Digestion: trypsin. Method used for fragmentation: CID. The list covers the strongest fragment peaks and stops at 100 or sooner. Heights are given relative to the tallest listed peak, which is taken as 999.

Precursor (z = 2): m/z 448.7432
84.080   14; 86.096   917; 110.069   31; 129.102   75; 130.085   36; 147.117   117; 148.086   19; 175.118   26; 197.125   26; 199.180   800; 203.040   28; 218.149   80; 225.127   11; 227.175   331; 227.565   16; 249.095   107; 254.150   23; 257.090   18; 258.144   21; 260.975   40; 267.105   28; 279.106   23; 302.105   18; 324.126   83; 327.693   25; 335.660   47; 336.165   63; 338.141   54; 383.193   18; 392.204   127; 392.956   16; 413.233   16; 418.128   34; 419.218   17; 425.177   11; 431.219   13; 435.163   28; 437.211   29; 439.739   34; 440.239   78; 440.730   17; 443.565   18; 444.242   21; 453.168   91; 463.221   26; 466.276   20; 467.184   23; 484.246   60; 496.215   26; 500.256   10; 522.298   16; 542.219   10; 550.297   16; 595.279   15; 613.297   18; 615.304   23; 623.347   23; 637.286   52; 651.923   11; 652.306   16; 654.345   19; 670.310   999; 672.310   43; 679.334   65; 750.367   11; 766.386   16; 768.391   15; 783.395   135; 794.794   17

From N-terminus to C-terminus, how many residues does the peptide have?
8 residues.

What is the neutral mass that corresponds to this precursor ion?
The expression (m/z − 1.00728) × 2 evaluates to 895.472 Da.

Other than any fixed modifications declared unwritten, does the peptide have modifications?
None to report.

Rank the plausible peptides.
LIGEHEAK, very strong, 99%

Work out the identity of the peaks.
imm(K-NH3) (84.080), imm(L/I) (86.096), imm(H) (110.069), y1-H2O (129.102), y1-NH3 (130.085), a2 (199.180), y2 (218.149), b2 (227.175), int(EH-H2O) (249.095), int(EH) (267.105), int(GEH) (324.126), y6++ (335.660), int(HEA) (338.141), y7-H2O++ (383.193), y7++ (392.204), b4 (413.233), int(IGEH) (437.211), precursor-H2O++ (439.739), precursor-NH3++ (440.239), int(GEHE) (453.168), int(EHEA) (467.184), y4 (484.246), a5 (522.298), b5 (550.297), y5-H2O (595.279), y5 (613.297), y6-H2O (652.306), y6 (670.310), b6 (679.334), b7 (750.367), y7-NH3 (766.386), y7 (783.395)

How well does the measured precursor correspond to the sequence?
m/z (calc) = 448.7454; error = -5.0 ppm.

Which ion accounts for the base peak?
The signal at m/z 670.310 corresponds to y6, namely the last 6 residues (GEHEAK), charge 1+.

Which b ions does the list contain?
b2, b4, b5, b6 and b7.